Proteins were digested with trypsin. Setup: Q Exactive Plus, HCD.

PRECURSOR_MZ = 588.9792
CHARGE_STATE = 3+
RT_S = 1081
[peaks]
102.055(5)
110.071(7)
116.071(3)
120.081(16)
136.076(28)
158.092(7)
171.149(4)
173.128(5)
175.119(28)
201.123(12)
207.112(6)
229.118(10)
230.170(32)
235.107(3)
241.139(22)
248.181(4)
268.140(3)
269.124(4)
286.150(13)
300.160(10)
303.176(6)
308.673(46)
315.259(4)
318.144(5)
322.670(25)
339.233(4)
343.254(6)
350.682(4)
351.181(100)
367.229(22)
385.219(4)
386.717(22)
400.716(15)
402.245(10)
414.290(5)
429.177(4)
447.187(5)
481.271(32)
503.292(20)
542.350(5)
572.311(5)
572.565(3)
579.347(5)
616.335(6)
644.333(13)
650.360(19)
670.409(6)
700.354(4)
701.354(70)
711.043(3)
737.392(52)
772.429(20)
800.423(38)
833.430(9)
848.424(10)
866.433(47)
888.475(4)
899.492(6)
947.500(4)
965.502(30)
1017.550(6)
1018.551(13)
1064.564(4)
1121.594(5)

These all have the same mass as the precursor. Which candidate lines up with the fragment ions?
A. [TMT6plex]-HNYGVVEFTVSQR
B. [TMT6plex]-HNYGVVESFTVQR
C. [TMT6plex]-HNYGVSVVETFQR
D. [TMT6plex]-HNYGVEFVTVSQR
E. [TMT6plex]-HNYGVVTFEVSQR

B.

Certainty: 99%
Peak assignments:
ion	m/z
y1 +R	175.119
y2 +Q	303.176
y3 +V	402.245
y4 +T	503.292
y5 +F	650.360
y6 +S	737.392
y7 +E	866.433
y8 +V	965.502
y9 +V	1064.564
y10 +G	1121.594
b1 +[TMT6plex]-H	367.229
b2 +N	481.271
b2^2	241.139
b3 +Y	644.333
b3^2	322.670
b4 +G	701.354
b4^2	351.181
b5 +V	800.423
b5^2	400.716
b6 +V	899.492
y1-NH3	158.092
y2-NH3	286.150
y3-NH3	385.219
y7-H2O	848.424
y8-H2O	947.500
a1	339.233
a3	616.335
a5	772.429
internal TV-CO	173.128
internal TV	201.123
internal SF-CO	207.112
internal VE	229.118
internal SF	235.107
immonium E	102.055
immonium H	110.071
immonium F	120.081
immonium Y	136.076
intact tag	230.170